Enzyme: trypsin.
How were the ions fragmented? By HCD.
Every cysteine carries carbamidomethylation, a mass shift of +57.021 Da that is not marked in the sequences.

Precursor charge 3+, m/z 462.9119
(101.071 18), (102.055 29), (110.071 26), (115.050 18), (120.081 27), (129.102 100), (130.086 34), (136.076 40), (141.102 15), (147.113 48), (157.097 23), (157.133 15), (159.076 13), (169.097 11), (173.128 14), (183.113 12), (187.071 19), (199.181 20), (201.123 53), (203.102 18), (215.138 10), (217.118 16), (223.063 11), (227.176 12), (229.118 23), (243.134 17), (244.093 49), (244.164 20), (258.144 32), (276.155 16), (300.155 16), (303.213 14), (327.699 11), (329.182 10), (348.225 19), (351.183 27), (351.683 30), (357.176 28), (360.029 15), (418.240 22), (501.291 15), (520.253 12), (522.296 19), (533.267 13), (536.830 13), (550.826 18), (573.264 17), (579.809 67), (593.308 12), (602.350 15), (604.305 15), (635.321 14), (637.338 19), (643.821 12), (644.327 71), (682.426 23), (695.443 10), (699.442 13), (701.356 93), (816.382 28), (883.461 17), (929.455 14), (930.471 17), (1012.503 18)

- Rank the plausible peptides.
  VEDLQRQLEEK (confidence 0.99)

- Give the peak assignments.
  101.071 is Imm-Q, 102.055 is Imm-E, 129.102 is y1-H2O+, 130.086 is y1-NH3+, 147.113 is y1+, 201.123 is a2+, 203.102 is y3++, 229.118 is b2+, 258.144 is y2-H2O+, 276.155 is y2+, 357.176 is DLQ internal, 522.296 is y8++, 579.809 is y9++, 635.321 is y10-H2O++, 644.327 is y10++

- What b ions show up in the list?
  b2.